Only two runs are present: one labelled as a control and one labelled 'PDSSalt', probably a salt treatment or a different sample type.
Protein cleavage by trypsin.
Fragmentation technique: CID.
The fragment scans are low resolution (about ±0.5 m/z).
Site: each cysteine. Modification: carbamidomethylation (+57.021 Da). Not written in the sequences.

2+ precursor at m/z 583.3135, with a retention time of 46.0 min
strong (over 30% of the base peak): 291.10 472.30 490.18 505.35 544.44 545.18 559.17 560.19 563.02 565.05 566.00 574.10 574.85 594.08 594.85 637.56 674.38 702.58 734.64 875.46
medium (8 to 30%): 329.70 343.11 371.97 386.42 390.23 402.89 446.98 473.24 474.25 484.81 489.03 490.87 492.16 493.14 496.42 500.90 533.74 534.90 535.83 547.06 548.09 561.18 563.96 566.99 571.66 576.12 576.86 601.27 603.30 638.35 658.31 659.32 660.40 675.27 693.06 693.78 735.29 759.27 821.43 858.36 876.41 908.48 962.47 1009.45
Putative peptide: GVTSFANVVSGK
Est. probability: 99%
Modified residues: none; Elemental formula: C51H84N14O17; Error: -1.2 ppm; Bond coverage: 8 of 11; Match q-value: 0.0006
Peaks accounted for:
| m/z | ion |
|---|---|
| 291.10 | y3 |
| 390.23 | y4 |
| 474.25 | b5-H2O |
| 492.16 | b5 |
| 493.14 | b5 M+1 |
| 505.35 | y10^2 |
| 574.10 | prec-H2O^2 |
| 603.30 | y6 |
| 659.32 | b7-H2O |
| 674.38 | y7 |
| 675.27 | y7 M+1 |
| 821.43 | y8 |
| 858.36 | b9-NH3 |
| 875.46 | b9 |
| 876.41 | b9 M+1 |
| 908.48 | y9 |
| 962.47 | b10 |
| 1009.45 | y10 |